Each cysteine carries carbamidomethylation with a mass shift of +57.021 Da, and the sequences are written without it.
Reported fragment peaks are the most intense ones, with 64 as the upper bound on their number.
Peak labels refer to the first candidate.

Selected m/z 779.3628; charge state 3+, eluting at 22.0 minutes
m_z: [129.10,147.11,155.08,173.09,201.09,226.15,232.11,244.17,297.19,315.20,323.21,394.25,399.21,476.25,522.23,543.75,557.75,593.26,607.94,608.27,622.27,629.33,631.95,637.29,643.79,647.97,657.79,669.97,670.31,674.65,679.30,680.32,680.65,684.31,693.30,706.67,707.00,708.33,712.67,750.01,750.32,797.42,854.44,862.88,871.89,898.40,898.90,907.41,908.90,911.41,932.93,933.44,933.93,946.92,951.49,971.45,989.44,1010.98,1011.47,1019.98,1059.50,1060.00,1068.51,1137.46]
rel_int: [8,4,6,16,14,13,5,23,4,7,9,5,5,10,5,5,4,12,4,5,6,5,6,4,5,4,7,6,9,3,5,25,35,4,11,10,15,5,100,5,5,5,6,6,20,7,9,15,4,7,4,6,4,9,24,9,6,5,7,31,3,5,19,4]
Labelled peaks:
147.11 → y1
244.17 → y2
315.20 → y3
629.33 → y7
797.42 → y9
399.21 → y9^2
854.44 → y10
951.49 → y11
476.25 → y11^2
871.89 → y18^2
907.41 → y19^2
971.45 → y20^2
1019.98 → y21^2
680.32 → y21^3
1068.51 → y22^2
712.67 → y22^3
201.09 → b2
622.27 → b11^2
657.79 → b12^2
693.30 → b13^2
946.92 → b20^2
129.10 → y1-18
226.15 → y2-18
297.19 → y3-18
750.32 → y16-17^2
862.88 → y18-18^2
898.40 → y19-18^2
898.90 → y19-17^2
1010.98 → y21-18^2
1011.47 → y21-17^2
1059.50 → y22-18^2
684.31 → b13-18^2
173.09 → a2
155.08 → int. PG
323.21 → int. PPK
394.25 → int. PPKA
680.65 → y21^3 isotope
1060.00 → y22-18^2 isotope
Best match: AEPPKAPEQEQAAPGPAAGGEAPK + a calcium ion in place of two protons (+37.947 Da) (site open) (0.90)
Observed mass: 2335.067 Da

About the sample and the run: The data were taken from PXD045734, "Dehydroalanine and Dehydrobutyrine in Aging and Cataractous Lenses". Sample: Homo sapiens. Sample details: material: lens fiber cells; extract: urea-insoluble fraction. Proteins were cut into peptides with trypsin. MS instrument: Q Exactive | fragmentation: HCD.